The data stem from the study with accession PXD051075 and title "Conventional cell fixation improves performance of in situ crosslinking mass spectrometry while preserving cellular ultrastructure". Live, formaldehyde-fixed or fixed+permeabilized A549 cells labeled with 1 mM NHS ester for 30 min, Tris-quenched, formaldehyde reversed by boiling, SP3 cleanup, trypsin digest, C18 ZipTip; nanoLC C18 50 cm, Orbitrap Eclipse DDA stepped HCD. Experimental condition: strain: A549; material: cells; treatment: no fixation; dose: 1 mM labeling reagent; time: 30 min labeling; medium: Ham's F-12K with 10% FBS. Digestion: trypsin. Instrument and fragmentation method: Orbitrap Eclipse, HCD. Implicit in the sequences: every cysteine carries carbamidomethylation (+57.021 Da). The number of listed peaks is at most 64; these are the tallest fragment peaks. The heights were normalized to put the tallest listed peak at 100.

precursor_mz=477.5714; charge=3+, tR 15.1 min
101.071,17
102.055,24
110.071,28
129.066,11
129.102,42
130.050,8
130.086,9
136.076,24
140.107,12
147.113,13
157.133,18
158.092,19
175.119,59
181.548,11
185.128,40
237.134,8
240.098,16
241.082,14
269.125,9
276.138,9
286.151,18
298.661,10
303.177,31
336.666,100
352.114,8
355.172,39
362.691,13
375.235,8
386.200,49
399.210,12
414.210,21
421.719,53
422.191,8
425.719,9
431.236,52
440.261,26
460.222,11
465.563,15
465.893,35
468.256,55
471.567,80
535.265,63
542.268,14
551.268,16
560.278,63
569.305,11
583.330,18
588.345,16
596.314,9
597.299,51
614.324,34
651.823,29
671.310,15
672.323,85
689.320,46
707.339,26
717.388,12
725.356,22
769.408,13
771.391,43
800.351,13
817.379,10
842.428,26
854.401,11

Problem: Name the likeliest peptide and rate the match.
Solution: QSRLEQEEQQR
Conf.: 0.99

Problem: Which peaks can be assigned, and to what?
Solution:
- 101.071: a1
- 102.055: immonium E
- 158.092: y1-NH3
- 175.119: y1
- 286.151: y2-NH3
- 298.661: b5-H2O 2+
- 303.177: y2
- 355.172: b3-NH3
- 362.691: b6-H2O 2+
- 414.210: y3-NH3
- 431.236: y3
- 468.256: b4-NH3
- 471.567: p-H2O 3+
- 542.268: y4-H2O
- 560.278: y4
- 596.314: b5-H2O
- 597.299: b5-NH3
- 614.324: b5
- 651.823: y10 2+
- 671.310: y5-H2O
- 689.320: y5
- 725.356: b6-NH3
- 800.351: y6-NH3
- 817.379: y6
- 854.401: b7-NH3
Probably co-isolated: IAVHCTVR, 2+, precursor 478.26. Ions: b2 185.128, y3 375.235, y4 535.265, y5 672.323, y6 771.391, y7 842.428